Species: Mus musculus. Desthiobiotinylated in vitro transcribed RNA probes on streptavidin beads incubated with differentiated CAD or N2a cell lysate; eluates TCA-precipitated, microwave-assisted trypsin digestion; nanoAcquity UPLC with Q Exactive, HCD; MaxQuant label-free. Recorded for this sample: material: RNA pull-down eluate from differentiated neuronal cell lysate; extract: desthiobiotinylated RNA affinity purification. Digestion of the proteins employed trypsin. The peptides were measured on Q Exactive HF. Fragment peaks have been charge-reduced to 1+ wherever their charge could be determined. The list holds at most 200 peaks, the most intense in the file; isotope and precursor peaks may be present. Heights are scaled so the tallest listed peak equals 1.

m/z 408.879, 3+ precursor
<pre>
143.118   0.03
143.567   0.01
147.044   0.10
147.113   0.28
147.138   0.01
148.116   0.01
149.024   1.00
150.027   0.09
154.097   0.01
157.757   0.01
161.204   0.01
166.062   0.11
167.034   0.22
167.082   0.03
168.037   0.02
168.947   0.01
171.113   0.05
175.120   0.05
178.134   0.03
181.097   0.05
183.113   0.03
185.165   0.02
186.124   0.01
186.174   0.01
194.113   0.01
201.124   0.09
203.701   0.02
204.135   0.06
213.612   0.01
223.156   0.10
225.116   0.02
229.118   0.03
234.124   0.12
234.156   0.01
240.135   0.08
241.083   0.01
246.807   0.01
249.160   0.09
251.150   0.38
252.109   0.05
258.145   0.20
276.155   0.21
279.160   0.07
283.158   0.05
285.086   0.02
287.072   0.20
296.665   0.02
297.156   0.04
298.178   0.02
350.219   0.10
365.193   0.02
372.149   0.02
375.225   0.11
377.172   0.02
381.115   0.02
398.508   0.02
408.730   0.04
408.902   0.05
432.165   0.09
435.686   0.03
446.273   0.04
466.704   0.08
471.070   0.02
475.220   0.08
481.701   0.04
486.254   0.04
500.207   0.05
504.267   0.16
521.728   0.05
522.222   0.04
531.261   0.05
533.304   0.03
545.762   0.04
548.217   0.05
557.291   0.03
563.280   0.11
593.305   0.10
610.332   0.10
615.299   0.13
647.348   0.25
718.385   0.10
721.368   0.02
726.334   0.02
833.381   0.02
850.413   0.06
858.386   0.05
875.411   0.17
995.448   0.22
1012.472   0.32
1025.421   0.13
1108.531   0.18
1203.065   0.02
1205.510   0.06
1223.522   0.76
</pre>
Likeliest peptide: VLHNEQEVEK (almost certain, 99%)
Elemental formula: C52H85N15O19; Monoisotopic mass: 1223.6146 Da; Share of listed intensity explained: 31%; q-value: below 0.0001; From protein: DNA ligase 3 (Lig3, P97386); Protein positions: 459-468; Organism: Mus musculus; Precursor neutral mass: 1223.615 Da
Fragment annotation: 147.113 is y1+, 276.155 is y2+, 375.225 is y3+, 504.267 is y4+, 875.411 is y7+, 1012.472 is y8+, 563.280 is y9++, 350.219 is b3+, 593.305 is b5+, 297.156 is b5++, 721.368 is b6+, 850.413 is b7+, 258.145 is y2-H2O+, 486.254 is y4-H2O+, 615.299 is y5-NH3+, 858.386 is y7-NH3+, 995.448 is y8-NH3+, 1108.531 is y9-NH3+, 833.381 is b7-NH3+, 185.165 is a2+, 365.193 is internal LHN, 372.149 is internal NEQ, 148.116 is y1+ M+1